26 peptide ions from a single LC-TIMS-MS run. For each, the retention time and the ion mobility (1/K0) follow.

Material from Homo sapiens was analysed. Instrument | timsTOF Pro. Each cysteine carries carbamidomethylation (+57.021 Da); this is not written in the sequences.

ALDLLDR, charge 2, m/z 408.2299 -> 1/K0 0.783, RT 48.8 min
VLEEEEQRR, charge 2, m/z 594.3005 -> 1/K0 0.912, RT 16.2 min
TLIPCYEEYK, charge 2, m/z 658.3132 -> 1/K0 0.962, RT 52.8 min
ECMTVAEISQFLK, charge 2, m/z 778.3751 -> 1/K0 1.050, RT 84.4 min
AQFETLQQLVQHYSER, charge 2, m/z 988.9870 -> 1/K0 1.227, RT 74.2 min
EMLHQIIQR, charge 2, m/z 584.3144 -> 1/K0 0.903, RT 37.0 min
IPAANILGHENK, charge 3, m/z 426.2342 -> 1/K0 0.769, RT 36.4 min
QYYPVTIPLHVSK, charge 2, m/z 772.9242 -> 1/K0 1.092, RT 59.5 min
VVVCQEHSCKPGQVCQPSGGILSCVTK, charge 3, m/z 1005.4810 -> 1/K0 1.047, RT 45.5 min
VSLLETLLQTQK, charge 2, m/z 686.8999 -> 1/K0 1.002, RT 84.5 min
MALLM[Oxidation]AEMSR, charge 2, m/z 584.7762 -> 1/K0 0.919, RT 52.2 min
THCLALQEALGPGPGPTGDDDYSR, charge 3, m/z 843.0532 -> 1/K0 0.952, RT 55.9 min
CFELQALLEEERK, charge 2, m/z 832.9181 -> 1/K0 1.118, RT 68.8 min
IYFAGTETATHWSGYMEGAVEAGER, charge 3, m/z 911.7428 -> 1/K0 1.025, RT 73.8 min
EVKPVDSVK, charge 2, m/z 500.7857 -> 1/K0 0.867, RT 17.3 min
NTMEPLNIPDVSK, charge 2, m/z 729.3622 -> 1/K0 0.988, RT 60.6 min
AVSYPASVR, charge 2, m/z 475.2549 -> 1/K0 0.817, RT 29.4 min
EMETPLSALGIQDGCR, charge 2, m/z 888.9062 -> 1/K0 1.101, RT 74.5 min
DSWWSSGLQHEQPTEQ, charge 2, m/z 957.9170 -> 1/K0 1.109, RT 61.7 min
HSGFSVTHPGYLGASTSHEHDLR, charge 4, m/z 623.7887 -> 1/K0 0.939, RT 35.3 min
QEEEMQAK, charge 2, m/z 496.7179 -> 1/K0 0.823, RT 2.9 min
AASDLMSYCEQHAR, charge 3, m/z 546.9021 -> 1/K0 0.814, RT 35.5 min
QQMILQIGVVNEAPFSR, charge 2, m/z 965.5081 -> 1/K0 1.144, RT 82.3 min
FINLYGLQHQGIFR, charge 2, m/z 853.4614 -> 1/K0 1.145, RT 72.8 min
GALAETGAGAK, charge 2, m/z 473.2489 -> 1/K0 0.805, RT 17.2 min
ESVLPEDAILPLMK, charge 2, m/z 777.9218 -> 1/K0 1.045, RT 89.1 min